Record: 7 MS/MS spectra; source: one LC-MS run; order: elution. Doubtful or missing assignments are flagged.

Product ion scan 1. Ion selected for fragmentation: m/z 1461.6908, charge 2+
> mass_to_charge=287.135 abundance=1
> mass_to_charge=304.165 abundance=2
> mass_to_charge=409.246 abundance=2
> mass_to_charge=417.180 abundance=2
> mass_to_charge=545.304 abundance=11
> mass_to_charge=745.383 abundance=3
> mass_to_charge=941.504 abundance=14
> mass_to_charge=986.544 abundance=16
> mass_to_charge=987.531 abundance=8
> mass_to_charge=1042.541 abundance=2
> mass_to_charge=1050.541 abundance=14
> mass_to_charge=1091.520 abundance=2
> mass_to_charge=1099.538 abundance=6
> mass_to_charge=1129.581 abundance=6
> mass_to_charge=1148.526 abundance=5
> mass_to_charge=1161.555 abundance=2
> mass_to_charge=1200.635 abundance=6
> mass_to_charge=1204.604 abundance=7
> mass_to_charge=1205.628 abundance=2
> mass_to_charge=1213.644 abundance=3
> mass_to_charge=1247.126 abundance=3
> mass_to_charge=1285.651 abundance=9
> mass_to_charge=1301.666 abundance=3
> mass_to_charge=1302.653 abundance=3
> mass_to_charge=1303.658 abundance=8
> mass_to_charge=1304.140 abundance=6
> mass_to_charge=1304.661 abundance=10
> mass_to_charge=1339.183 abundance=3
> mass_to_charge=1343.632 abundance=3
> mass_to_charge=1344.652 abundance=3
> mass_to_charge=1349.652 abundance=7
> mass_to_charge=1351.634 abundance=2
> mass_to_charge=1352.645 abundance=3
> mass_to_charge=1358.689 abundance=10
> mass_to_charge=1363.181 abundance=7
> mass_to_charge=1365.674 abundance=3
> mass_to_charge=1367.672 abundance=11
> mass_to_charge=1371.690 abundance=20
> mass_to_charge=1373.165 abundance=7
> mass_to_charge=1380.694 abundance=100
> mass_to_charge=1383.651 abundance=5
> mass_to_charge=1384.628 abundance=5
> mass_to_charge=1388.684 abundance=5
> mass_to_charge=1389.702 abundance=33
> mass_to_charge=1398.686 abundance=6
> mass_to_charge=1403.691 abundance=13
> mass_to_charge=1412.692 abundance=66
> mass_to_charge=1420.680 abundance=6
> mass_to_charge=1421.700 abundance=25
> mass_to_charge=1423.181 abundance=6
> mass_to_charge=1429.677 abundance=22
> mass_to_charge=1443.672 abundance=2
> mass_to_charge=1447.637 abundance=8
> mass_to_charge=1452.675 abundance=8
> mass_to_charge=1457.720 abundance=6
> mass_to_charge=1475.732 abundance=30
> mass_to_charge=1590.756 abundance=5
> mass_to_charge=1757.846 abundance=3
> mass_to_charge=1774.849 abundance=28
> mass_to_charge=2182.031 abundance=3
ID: M[Oxidation]APTPIPTRS[Phospho]PSDSSTASTPVAEQIER
Match confidence: good, 95%
Other candidates: none found
Molecular formula: C118H197N34O48PS
Backbone bonds with an ion: 14 of 26
Assignments: 1412.69 -> prec-H3PO4++ | 1475.73 -> y14 | 1774.85 -> y17 | 1429.68 -> prec-CH4SO++ | 1371.69 -> y13-NH3 | 1050.54 -> b10-H3PO4 | 941.50 -> y8 | 545.30 -> y4 | 1303.66 -> y25-H3PO4++ | 1452.68 -> prec-H2O++ | 1447.64 -> b13 | 1349.65 -> b13-H3PO4 | 1204.60 -> y23-H3PO4++ | 1129.58 -> y10 | 1457.72 -> y14-H2O | 1200.64 -> y11 | 1099.54 -> y21-H3PO4++ | 1148.53 -> b10 | 1590.76 -> y15 | 1388.68 -> y13 | 1301.67 -> y12 | 1352.65 -> y25++ | 745.38 -> y6 | 1339.18 -> y26-H3PO4++ | 1343.63 -> y25-H2O++ | 1042.54 -> y9 | 409.25 -> int. PTPI | 417.18 -> b4 | 304.17 -> y2 | 287.14 -> y2-NH3

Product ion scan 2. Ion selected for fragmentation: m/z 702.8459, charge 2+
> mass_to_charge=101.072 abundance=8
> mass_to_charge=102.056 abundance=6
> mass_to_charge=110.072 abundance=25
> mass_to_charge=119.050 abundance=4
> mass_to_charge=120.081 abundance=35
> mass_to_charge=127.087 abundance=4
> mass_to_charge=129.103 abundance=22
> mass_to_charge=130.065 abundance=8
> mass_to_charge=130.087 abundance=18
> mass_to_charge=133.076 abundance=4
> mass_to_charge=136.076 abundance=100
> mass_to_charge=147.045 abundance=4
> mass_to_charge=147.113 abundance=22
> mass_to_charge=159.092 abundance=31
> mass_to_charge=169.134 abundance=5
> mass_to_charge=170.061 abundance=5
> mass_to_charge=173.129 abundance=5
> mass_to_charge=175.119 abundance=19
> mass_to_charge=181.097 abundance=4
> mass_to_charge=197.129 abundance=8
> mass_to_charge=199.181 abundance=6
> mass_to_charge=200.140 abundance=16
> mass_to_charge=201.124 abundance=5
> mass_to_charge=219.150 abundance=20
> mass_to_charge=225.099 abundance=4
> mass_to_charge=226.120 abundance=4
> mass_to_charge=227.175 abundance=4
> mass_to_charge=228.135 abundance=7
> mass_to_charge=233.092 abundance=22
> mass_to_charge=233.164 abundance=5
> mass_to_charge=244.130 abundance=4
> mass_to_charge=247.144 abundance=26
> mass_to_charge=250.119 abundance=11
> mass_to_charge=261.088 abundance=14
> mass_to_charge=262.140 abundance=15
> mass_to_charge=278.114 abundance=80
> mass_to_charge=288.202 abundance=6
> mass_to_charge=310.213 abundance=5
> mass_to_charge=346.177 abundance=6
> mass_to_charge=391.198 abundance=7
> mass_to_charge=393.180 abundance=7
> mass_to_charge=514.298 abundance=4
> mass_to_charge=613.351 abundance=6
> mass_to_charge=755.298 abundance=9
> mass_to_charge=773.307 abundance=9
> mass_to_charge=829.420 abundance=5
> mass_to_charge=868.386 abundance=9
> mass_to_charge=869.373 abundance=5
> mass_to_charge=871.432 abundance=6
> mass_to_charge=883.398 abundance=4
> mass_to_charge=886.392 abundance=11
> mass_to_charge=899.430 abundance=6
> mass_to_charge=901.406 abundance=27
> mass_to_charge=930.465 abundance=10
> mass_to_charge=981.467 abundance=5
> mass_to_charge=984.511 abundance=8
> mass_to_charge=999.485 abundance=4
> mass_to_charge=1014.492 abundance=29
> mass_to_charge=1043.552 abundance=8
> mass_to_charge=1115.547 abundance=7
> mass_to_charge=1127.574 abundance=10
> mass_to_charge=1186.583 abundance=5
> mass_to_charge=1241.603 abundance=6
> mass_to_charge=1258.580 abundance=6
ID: unidentified

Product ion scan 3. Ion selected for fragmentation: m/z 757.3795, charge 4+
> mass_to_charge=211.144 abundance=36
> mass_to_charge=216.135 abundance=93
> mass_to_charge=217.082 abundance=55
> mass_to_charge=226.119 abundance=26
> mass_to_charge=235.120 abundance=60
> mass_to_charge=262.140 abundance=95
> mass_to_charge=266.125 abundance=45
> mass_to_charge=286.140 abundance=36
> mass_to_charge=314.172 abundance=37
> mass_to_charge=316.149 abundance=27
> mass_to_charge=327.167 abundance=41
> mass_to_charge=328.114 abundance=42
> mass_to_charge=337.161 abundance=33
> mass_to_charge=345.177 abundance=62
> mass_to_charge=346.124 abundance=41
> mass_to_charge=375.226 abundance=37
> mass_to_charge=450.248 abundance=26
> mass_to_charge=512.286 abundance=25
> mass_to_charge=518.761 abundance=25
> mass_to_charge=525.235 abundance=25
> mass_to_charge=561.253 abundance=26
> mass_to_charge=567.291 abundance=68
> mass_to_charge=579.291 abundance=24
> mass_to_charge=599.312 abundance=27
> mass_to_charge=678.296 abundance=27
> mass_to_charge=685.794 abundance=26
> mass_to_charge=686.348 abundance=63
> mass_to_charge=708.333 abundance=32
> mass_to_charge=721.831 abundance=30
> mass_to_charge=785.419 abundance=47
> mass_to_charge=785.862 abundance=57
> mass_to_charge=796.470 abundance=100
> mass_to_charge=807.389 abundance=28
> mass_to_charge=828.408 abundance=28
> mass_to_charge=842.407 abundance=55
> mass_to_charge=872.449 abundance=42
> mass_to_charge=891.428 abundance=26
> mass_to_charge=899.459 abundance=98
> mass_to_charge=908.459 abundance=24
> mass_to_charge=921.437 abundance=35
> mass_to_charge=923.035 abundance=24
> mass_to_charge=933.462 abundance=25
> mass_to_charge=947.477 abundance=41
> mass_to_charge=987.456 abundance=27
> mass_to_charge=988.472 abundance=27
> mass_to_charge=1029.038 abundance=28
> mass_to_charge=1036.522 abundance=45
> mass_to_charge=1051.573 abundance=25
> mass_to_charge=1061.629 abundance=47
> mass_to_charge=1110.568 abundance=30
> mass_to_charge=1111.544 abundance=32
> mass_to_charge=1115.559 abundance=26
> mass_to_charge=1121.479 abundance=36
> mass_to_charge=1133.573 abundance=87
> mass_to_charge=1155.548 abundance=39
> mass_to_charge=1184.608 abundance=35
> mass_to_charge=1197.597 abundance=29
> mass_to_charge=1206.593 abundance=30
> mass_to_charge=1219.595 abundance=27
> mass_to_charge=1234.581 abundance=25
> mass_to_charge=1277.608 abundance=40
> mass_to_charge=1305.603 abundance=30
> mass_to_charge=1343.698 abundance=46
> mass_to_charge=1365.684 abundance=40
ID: SKESEVFYELAHQLPLPHNVSSHLDK, carrying a sodium ion in place of a proton (+21.982 Da) at an undetermined site
Match confidence: good, 90%
Other candidates: none found
Assignments: 899.46 -> y8 | 262.14 -> y2 | 216.14 -> b2 | 1133.57 -> y10 | 567.29 -> y10++ | 686.35 -> y6 | 345.18 -> b3 | 235.12 -> int. PH | 785.86 -> b13++ | 842.41 -> b14++ | 217.08 -> int. ES | 785.42 -> y7 | 1343.70 -> y12 | 266.13 -> int. HQ | 1036.52 -> y9 | 328.11 -> int. ESE-H2O | 947.48 -> b16++ | 327.17 -> b3-H2O | 346.12 -> int. ESE | 1277.61 -> a11 | 375.23 -> y3 | 211.14 -> int. LP | 1121.48 -> b9 | 337.16 -> int. AHQ | 1305.60 -> b11 | 721.83 -> b12++ | 1110.57 -> y19++ | 807.39 -> b7 | 1029.04 -> y18++ | 316.15 -> int. SEV | 599.31 -> y5 | 450.25 -> int. LAHQ | 1115.56 -> y10-H2O | 561.25 -> b5 | 518.76 -> y9++ | 512.29 -> y4

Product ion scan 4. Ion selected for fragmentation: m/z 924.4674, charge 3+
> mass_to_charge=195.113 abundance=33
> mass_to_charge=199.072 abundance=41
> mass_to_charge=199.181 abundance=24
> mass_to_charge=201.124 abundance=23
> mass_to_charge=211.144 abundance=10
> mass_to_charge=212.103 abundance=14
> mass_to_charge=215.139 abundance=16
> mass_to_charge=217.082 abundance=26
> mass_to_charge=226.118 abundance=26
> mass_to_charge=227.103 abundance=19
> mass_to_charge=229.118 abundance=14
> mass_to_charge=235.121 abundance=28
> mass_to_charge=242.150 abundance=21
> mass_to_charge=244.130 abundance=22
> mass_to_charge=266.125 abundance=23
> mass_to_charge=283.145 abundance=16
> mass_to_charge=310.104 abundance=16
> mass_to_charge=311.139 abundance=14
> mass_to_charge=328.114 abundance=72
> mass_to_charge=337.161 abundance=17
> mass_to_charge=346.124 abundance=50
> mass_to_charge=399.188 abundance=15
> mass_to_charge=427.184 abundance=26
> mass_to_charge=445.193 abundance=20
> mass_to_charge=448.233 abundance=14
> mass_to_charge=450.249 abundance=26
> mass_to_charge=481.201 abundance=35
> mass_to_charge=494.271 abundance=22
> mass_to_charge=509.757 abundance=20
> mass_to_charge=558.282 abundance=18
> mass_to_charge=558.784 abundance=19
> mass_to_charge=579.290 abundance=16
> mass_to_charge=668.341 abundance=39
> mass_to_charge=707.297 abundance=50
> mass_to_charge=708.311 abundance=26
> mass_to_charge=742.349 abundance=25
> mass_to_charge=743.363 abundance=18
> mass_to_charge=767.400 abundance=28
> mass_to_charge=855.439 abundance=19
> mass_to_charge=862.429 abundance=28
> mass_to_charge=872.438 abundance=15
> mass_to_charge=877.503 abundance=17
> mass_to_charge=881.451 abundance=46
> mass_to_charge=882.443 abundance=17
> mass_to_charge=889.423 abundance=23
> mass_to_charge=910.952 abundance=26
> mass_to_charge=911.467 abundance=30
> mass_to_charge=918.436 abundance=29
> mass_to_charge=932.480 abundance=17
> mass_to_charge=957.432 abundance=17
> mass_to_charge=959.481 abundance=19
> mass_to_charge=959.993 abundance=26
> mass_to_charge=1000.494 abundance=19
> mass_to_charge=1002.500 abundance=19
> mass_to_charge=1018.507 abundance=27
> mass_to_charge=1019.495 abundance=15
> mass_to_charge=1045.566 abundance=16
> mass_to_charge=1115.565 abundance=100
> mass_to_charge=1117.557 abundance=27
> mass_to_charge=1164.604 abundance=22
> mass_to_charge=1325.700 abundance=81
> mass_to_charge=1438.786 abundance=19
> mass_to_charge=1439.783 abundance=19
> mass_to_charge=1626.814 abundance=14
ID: ESEVFYELAHQLPLPHNVSSHLD[Dehydrated]K
Match confidence: good, 85%
Other candidates: none found
Molecular formula: C126H187N33O38
Backbone bonds with an ion: 12 of 23
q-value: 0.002
Assignments: 1115.57 -> y10 | 1325.70 -> y12 | 328.11 -> b3-H2O | 346.12 -> b3 | 881.45 -> y8 | 199.07 -> b2-H2O | 668.34 -> y6 | 767.40 -> y7 | 235.12 -> int. PH | 1018.51 -> y9 | 427.18 -> b4-H2O | 226.12 -> y2-H2O | 450.25 -> int. LAHQ | 217.08 -> b2 | 201.12 -> int. EV-CO | 266.13 -> int. HQ | 244.13 -> y2 | 494.27 -> y4 | 242.15 -> int. QL | 509.76 -> y9++ | 445.19 -> b4 | 558.78 -> y10++ 13C | 1000.49 -> y9-H2O | 227.10 -> y2-NH3 | 1439.78 -> y13 13C | 1438.79 -> y13 | 558.28 -> y10++ | 337.16 -> int. AHQ | 283.15 -> int. FY-CO | 229.12 -> int. EV | 448.23 -> int. PHNV | 311.14 -> int. FY | 211.14 -> int. LP

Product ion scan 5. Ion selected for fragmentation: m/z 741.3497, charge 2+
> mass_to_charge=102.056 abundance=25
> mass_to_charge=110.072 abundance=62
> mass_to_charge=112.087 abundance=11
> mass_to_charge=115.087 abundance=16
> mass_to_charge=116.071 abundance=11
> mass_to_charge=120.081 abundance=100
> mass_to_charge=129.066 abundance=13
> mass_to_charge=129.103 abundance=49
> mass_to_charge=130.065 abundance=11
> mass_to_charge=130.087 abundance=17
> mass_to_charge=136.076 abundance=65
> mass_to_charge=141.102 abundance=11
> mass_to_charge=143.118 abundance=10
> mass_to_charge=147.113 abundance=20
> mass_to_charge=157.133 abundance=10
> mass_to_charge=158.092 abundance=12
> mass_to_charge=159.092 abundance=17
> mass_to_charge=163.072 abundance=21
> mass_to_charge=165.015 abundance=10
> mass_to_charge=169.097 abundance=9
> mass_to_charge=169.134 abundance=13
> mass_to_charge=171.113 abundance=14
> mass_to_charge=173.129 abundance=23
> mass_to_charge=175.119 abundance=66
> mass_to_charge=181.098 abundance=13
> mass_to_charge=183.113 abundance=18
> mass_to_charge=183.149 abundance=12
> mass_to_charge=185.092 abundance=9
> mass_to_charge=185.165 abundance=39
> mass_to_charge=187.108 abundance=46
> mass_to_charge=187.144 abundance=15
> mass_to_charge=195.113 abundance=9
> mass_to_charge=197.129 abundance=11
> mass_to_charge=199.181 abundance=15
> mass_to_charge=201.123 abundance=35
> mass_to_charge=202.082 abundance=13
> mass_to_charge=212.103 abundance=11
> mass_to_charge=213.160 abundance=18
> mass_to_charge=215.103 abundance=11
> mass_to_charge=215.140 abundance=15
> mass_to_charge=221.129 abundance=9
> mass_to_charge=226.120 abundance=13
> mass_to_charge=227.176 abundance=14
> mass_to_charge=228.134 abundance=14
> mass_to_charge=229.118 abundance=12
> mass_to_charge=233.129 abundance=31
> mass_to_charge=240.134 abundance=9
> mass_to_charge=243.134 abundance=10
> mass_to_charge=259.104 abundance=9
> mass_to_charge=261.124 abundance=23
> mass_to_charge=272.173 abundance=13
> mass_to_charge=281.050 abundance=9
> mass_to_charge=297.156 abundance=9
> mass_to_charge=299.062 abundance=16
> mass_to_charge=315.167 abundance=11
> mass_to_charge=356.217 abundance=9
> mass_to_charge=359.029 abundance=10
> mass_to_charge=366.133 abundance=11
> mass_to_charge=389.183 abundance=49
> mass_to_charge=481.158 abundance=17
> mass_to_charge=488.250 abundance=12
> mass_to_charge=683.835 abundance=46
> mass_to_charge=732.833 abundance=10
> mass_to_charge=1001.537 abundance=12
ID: no reliable match

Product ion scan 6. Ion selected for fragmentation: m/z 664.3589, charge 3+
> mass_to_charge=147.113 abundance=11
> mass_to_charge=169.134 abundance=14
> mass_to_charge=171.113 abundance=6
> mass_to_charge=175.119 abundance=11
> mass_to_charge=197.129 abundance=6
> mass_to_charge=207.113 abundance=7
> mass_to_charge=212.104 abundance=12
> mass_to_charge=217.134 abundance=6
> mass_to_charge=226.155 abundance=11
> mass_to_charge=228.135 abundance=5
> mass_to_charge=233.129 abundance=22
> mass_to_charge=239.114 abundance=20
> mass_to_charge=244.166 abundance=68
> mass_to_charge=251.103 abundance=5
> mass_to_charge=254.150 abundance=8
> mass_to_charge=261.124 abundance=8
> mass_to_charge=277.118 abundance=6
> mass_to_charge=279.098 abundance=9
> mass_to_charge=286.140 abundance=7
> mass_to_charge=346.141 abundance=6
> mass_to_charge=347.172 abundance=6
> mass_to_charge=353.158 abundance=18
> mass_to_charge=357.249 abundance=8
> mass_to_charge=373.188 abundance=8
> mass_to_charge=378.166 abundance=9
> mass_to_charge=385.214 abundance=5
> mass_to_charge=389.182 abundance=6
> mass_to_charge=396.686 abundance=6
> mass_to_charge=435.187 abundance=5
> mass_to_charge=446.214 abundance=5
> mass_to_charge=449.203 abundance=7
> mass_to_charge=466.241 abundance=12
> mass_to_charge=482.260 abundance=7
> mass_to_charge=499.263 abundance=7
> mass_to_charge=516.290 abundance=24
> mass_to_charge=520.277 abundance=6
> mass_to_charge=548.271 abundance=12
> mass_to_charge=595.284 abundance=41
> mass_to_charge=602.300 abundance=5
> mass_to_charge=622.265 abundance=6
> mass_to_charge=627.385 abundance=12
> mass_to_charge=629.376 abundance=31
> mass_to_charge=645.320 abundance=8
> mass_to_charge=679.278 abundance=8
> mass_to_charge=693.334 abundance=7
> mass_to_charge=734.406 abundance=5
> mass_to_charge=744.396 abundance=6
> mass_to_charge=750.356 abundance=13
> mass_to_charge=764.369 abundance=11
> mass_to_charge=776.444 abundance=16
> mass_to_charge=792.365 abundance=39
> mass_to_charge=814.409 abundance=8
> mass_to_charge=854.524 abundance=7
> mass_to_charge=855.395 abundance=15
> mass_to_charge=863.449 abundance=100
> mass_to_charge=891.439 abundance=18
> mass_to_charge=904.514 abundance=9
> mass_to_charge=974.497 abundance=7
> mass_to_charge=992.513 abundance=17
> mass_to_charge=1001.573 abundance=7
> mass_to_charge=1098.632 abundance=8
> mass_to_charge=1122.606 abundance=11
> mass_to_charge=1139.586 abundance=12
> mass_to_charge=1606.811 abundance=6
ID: no reliable match

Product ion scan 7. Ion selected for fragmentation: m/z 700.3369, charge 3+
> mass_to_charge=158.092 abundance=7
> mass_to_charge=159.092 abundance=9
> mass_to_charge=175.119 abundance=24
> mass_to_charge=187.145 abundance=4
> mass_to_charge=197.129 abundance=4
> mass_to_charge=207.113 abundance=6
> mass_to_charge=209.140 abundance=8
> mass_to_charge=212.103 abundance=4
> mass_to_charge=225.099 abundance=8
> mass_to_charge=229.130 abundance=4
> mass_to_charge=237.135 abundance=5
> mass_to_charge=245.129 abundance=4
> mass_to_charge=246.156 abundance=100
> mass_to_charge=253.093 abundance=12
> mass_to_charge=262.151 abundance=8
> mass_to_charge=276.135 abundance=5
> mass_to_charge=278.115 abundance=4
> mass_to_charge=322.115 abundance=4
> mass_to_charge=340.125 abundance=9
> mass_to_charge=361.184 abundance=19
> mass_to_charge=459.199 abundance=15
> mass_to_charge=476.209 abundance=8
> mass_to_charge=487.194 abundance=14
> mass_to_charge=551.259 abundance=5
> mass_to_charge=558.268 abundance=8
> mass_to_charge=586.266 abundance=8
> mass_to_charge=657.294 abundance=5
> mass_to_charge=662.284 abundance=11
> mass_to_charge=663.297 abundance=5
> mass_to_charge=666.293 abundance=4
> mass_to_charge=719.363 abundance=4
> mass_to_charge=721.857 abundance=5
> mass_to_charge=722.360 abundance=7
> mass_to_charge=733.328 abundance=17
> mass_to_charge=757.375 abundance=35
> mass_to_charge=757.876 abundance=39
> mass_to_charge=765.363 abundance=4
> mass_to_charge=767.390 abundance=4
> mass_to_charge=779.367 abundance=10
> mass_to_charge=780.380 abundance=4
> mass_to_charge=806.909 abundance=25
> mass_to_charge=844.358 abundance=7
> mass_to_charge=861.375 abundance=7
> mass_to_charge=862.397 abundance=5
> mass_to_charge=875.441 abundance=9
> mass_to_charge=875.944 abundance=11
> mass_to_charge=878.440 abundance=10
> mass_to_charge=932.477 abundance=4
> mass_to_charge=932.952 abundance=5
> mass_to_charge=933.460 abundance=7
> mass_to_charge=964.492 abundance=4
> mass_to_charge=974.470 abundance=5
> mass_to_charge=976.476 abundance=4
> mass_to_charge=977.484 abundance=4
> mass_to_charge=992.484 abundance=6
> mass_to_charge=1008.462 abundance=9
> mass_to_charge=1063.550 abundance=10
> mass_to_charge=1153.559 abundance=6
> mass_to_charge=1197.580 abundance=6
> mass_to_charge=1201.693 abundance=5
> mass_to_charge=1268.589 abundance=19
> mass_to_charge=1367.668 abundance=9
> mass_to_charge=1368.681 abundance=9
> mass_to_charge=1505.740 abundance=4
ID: no confident match

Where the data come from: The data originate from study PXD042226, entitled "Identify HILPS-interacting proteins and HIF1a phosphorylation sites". Sample source (organism): Homo sapiens. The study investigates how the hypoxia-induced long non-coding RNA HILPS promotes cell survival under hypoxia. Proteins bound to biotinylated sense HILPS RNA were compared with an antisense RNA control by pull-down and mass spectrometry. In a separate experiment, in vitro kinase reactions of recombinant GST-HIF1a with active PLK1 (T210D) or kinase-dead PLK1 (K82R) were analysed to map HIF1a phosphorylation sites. Sample conditions: material: in vitro kinase reaction (recombinant GST-HIF1a); treatment: kinase: PLK1 T210D (active). The protein sample was treated with trypsin for digestion. Recorded with HCD fragmentation (instrument: Q Exactive).